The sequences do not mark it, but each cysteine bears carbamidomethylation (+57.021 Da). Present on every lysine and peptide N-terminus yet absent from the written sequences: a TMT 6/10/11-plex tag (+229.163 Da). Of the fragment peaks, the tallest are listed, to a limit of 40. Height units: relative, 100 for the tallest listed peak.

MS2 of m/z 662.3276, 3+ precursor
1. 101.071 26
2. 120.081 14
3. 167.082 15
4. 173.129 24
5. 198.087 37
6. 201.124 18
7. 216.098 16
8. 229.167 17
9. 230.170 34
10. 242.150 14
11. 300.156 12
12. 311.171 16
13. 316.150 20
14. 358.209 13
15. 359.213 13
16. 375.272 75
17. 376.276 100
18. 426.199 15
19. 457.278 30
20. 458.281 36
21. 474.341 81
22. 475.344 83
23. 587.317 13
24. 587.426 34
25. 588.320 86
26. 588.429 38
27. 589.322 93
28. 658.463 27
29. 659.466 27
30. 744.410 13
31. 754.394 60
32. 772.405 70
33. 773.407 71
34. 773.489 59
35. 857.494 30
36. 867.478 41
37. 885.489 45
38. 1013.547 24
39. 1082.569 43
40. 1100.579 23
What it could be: {"EVTAVQECYLEVCR": "60%"}
Ion assignments:
101.071  immonium Q
230.170  whole tag
359.213  b1
458.281  b2
857.494  b6

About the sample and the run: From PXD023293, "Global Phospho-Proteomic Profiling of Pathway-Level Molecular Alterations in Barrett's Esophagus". Sample species: Homo sapiens. The digest was prepared with trypsin. For these measurements the instrument was Q Exactive HF-X. Processing: isotope clusters collapsed and converted to charge 1; other peaks left as measured.